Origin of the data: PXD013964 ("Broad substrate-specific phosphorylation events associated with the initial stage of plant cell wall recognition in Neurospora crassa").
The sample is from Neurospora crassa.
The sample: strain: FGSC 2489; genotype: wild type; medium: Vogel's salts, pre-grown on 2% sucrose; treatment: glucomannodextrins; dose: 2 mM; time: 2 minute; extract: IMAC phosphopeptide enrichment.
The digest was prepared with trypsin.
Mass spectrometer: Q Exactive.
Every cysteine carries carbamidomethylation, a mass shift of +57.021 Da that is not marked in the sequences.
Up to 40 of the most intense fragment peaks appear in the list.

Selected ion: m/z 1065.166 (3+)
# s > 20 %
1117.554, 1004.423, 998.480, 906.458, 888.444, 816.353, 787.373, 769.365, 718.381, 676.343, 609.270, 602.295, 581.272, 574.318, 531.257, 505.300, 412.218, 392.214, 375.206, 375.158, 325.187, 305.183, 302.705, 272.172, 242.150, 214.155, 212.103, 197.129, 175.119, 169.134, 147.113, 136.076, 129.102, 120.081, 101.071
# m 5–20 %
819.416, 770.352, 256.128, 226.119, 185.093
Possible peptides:
1. QQQQQQHQQHQQQQHRQHQQQQHR [60%]
Precursor neutral mass: 3192.476 Da
Fragment matches: 101.071 is a1 | 175.119 is y1 | 769.365 is b6